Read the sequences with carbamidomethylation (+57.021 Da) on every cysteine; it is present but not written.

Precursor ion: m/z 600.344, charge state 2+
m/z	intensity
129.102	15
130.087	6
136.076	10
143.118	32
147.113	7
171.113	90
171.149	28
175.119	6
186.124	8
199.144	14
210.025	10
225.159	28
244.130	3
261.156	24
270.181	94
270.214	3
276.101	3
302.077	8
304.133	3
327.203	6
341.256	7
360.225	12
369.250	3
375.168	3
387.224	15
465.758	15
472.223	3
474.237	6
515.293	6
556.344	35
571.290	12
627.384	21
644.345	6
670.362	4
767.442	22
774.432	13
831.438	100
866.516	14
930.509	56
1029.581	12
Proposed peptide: VAVVGM[Oxidation]APVVNK (99%)
Modified residues: oxidation on M6
Calculated mass: 1198.6744 Da
Stretches of unproven order: V1-A2, G5-M6, P8-V9
Matched peaks:
y1-H2O: 129.10
y1-NH3: 130.09
a2: 143.12
y1: 147.11
b2: 171.11
internal VV-CO: 171.15
internal VV: 199.14
y2-NH3: 244.13
y2: 261.16
b3: 270.18
internal GM[Oxidation]A: 276.10
internal VGM[Oxidation]: 304.13
internal AVVG: 327.20
a4: 341.26
y3: 360.23
b4: 369.25
internal VGM[Oxidation]A: 375.17
y9²⁺: 465.76
y10²⁺: 515.29
y5: 556.34
y6: 627.38
b7: 644.35
y8-CH4SO: 767.44
y8: 831.44
y9-CH4SO: 866.52
y9: 930.51
y10: 1029.58

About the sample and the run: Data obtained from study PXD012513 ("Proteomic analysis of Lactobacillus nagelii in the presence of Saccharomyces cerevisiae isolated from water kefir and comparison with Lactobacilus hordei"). The sample: organism: Liquorilactobacillus hordei; strain: TMW 1.1822; material: whole culture cells; treatment: none (single culture); time: 10 hour; medium: water kefir medium. Proteolysis: trypsin. MS/MS on Q Exactive HF, fragmentation by HCD.